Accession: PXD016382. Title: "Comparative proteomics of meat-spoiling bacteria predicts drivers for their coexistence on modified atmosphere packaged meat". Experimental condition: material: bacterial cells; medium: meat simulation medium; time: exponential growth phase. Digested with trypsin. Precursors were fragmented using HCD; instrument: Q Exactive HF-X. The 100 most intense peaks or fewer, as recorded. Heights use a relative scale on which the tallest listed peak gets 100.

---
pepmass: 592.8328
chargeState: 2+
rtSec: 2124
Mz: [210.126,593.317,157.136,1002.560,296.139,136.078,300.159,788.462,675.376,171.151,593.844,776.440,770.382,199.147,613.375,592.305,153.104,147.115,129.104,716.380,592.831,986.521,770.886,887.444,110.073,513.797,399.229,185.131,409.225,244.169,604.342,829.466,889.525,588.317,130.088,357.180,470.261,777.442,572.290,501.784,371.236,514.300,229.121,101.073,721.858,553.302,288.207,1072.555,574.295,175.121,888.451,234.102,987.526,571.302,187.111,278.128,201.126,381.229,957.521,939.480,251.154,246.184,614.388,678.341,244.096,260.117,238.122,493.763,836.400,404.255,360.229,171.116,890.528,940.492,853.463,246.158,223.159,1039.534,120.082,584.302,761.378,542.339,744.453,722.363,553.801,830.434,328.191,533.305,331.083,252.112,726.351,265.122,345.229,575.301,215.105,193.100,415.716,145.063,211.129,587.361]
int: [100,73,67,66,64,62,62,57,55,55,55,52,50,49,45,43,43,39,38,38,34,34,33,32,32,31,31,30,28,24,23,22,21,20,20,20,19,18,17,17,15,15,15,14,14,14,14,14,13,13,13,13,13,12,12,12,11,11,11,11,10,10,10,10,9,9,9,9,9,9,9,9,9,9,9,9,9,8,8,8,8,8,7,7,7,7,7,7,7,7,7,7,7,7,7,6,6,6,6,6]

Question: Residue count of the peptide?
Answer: 11 residues in total.

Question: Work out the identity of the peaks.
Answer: {"110.07": "immonium H", "129.10": "y1-H2O", "130.09": "y1-NH3", "136.08": "immonium Y", "147.12": "y1", "246.18": "y2", "278.13": "b3-H2O", "296.14": "b3", "360.23": "y3", "381.23": "a4", "409.23": "b4", "513.80": "y9++", "514.30": "y9++ M+1", "572.29": "b5", "592.83": "precursor++", "613.38": "y6", "776.44": "y7", "777.44": "y7 M+1", "889.53": "y8", "890.53": "y8 M+1", "939.48": "b9"}

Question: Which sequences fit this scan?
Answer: GTHIYPGVNVK
P(correct): 99%
Also possible: none
Further peaks fit a co-eluting peptide: IDQLQNEVAR, charge 2, m/z 593.33; its peaks: y1 175.12, b2 229.12, y2 246.16, y3 345.23, b3 357.18, y5 588.32, y6 716.38, y7 829.47, b8 940.49, y8 957.52, y9 1072.56